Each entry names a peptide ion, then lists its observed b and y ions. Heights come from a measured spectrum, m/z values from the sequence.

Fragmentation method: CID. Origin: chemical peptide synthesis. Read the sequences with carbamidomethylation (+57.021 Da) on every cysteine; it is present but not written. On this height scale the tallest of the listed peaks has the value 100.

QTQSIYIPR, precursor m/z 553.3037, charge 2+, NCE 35
175.119 7 y1
230.114 6 b2
272.172 100 y2
331.205 1 y5^2
358.172 4 b3
385.256 59 y3
438.751 5 y7^2
445.204 3 b4
489.274 2 y8^2
548.319 81 y4
558.288 1 b5
661.403 19 y5
721.352 5 b6
748.435 32 y6
834.436 9 b7
876.494 22 y7
931.488 1 b8
977.541 1 y8

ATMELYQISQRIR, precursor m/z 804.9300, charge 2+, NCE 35
288.203 9 y2
304.133 3 b3
433.175 14 b4
444.304 7 y3
532.304 14 y8^2
546.259 17 b5
572.363 5 y4
588.846 76 y9^2
653.367 15 y10^2
659.395 21 y5
661.332 8 b11^2
709.323 13 b6
717.874 5 b12^2
718.888 32 y11^2
769.411 31 y12^2
772.479 100 y6
837.381 7 b7
900.537 14 y7
950.465 11 b8
1037.497 3 b9
1063.601 11 y8
1165.556 2 b10
1176.685 3 y9
1305.727 2 y10
1321.657 18 b11
1434.741 29 b12
1436.768 4 y11

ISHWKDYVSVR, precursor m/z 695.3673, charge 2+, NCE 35
201.123 1 b2
274.187 1 y2
312.179 1 y5^2
338.182 13 b3
361.219 6 y3
384.195 1 b6^2
460.288 4 y4
465.727 1 b7^2
515.261 1 b8^2
524.262 13 b4
526.780 8 y8^2
558.777 1 b9^2
595.309 100 y9^2
608.311 1 b10^2
623.351 36 y5
638.825 39 y10^2
652.357 6 b5
738.378 35 y6
767.383 10 b6
866.473 53 y7
930.447 3 b7
1029.515 5 b8
1052.552 49 y8
1116.547 1 b9
1189.611 2 y9
1215.616 3 b10
1276.643 1 y10

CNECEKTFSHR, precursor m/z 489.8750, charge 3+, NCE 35
175.119 9 y1
200.109 4 y3^2
273.643 9 y4^2
275.081 12 b2
312.178 11 y2
324.167 21 y5^2
388.214 21 y6^2
399.210 62 y3
404.123 14 b3
452.735 32 y7^2
461.673 13 b7^2
532.751 50 y8^2
535.208 3 b8^2
546.278 48 y4
564.154 6 b4
578.724 5 b9^2
597.272 100 y9^2
647.253 50 b10^2
647.326 50 y5
654.294 41 y10^2
693.197 17 b5
775.421 1 y6
821.292 11 b6
904.464 2 y7
922.339 2 b7
1069.408 1 b8
1156.440 1 b9

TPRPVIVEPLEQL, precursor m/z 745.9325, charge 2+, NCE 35
260.160 4 y2
355.209 2 b3
382.245 1 b7^2
389.203 3 y3
446.766 1 b8^2
452.262 1 b4
495.293 2 b9^2
502.287 1 y4
551.330 8 b5
551.835 8 b10^2
599.340 64 y5
616.356 21 b11^2
664.414 14 b6
680.385 72 b12^2
695.409 1 y12^2
728.383 19 y6
763.482 32 b7
827.451 5 y7
892.525 100 b8
940.535 3 y8
989.578 1 b9
1039.603 1 y9
1102.662 18 b10
1136.656 3 y10
1231.704 31 b11
1292.757 1 y11
1359.763 1 b12

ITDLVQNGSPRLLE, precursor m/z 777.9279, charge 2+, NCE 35
261.145 3 y2
330.166 10 b3
374.229 2 y3
386.222 1 y7^2
443.243 8 y8^2
443.250 8 b4
507.272 1 y9^2
530.330 5 y4
542.318 17 b5
591.317 5 b11^2
613.349 2 y11^2
627.382 100 y5
647.859 17 b12^2
670.377 12 b6
704.401 57 b13^2
714.414 22 y6
721.386 5 y13^2
771.436 9 y7
784.420 3 b7
841.441 6 b8
885.479 34 y8
928.473 25 b9
1013.537 49 y9
1025.526 2 b10
1112.606 16 y10
1181.627 6 b11
1225.690 3 y11
1294.711 8 b12
1340.717 3 y12
1407.795 1 b13
1441.765 1 y13

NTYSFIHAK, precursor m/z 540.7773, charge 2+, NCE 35
216.098 26 b2
218.150 8 y2
308.184 1 y5^2
355.209 18 y3
379.161 15 b3
432.206 1 b7^2
433.232 18 y7^2
466.193 6 b4
468.293 17 y4
483.756 22 y8^2
613.262 2 b5
615.361 25 y5
702.393 91 y6
726.346 3 b6
863.405 9 b7
865.457 100 y7
934.442 7 b8
966.504 2 y8

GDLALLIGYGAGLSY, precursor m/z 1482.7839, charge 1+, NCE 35
470.261 1 b5
510.256 1 y5
567.277 1 y6
583.345 2 b6
696.429 7 b7
730.341 5 y7
753.451 3 b8
787.362 16 y8
900.446 16 y9
916.514 10 b9
973.535 8 b10
1013.530 8 y10
1044.572 15 b11
1101.594 24 b12
1126.614 3 y11
1197.651 3 y12
1214.678 42 b13
1301.710 100 b14
1310.735 3 y13
1425.762 2 y14

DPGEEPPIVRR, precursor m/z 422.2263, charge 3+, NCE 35
166.114 1 y2^2
175.119 1 y1
213.087 7 b2
270.108 3 b3
272.190 1 y4^2
320.716 1 y5^2
331.220 1 y2
369.243 59 y6^2
399.151 7 b4
430.288 1 y3
433.764 26 y7^2
498.285 18 y8^2
526.796 100 y9^2
543.373 1 y4
545.780 1 b10^2
575.322 2 y10^2
625.246 1 b6
640.425 1 y5
722.299 1 b7
737.478 1 y6
835.383 1 b8
934.452 1 b9